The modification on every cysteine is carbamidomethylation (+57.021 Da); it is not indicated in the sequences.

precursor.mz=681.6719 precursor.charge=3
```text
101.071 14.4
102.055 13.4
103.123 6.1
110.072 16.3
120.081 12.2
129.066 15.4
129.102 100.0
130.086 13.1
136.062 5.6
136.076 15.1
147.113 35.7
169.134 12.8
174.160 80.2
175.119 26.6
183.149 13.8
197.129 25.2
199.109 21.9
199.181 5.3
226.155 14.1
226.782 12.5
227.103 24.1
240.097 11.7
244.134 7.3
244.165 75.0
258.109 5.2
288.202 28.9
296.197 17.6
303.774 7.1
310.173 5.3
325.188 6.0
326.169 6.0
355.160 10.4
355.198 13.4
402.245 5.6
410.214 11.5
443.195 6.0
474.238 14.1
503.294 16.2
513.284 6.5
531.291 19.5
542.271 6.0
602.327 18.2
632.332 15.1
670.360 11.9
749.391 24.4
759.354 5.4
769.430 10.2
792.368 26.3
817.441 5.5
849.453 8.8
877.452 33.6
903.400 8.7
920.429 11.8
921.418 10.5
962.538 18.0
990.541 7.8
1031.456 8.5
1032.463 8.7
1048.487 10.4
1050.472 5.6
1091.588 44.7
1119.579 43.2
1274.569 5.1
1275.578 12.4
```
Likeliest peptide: KVDMPVVPEQQCETNLR, very high
Modified residues: only the fixed ones; Formula: C85H143N25O29S2; Theoretical neutral mass: 2041.9925 Da; Error: +0.7 ppm; Matched intensity: 23%; Backbone bonds with an ion: 11 of 16; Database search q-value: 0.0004; Taxon: Drosophila melanogaster; Observed mass: 2041.994 Da; Order not fixed by the main ion series: K1-M4, P5-V6, P8-E9
Assignments:
175.119: y1
288.202: y2
402.245: y3
503.294: y4
632.332: y5
792.368: y6
920.429: y7
1048.487: y8
1274.569: y10
474.238: b4
670.360: b6
769.430: b7
903.400: y7-17
1031.456: y8-17
325.188: b3-18
326.169: b3-17
849.453: b8-17
101.071: immonium Q
102.055: immonium E
1032.463: y8-17 M+1

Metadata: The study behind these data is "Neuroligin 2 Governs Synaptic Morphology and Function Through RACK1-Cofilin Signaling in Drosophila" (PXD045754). The sample was sourced from Drosophila melanogaster. Conditions of this sample: extract: affinity pull-down. The enzyme used for digestion was trypsin. Spectra were acquired by HCD fragmentation; the instrument was Q Exactive.